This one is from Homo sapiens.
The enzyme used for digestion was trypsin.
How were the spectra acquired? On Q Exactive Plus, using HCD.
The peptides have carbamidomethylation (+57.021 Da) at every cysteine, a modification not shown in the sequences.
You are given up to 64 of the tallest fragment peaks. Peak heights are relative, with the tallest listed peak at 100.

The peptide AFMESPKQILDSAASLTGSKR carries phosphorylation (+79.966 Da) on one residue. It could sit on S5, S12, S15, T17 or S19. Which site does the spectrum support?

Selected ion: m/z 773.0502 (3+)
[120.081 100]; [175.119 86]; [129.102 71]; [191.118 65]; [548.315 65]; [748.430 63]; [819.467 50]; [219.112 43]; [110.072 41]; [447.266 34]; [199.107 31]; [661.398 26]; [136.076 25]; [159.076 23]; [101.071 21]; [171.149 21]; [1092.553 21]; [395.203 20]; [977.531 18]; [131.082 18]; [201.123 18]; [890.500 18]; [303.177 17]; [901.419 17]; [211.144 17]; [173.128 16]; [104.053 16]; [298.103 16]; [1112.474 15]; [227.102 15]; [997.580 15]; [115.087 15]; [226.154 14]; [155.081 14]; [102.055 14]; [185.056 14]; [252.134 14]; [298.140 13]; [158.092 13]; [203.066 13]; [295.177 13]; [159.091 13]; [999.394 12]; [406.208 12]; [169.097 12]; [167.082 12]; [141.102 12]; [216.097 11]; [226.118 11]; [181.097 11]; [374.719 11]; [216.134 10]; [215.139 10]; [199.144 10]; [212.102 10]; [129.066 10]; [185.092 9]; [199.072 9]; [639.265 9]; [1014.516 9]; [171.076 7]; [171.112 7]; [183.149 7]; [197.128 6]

Judged by y10 at 977.531, y11 at 1092.553 and b9 at 1112.474, the fit is to S5 and not to S12. What is seen for y7 at 748.430, y8 at 819.467 and y11 at 1092.553 fits S5 and does not fit S15. Judged by y5 at 548.315, y7 at 748.430 and y8 at 819.467, the fit is to S5 and not to T17. The modification is placed on S5, which gives AFMES(ph)PKQILDSAASLTGSKR.

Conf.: 99%
Peak identities: 175.119 (y1), 447.266 (y4), 548.315 (y5), 661.398 (y6), 748.430 (y7), 374.719 (y7 2+), 819.467 (y8), 890.500 (y9), 977.531 (y10), 1092.553 (y11), 219.112 (b2), 999.394 (b8), 1112.474 (b9), 158.092 (y1-NH3), 901.419 (b8-H3PO4), 1014.516 (b9-H3PO4), 191.118 (a2), 131.082 (int SA-CO), 159.076 (int SA), 173.128 (int SL-CO), 185.056 (int DS-H2O), 197.128 (int LT-H2O), 201.123 (int SL), 203.066 (int DS), 215.139 (int LT), 216.134 (int SK), 226.154 (int PK), 101.071 (Q immonium), 102.055 (E immonium), 104.053 (M immonium), 120.081 (F immonium)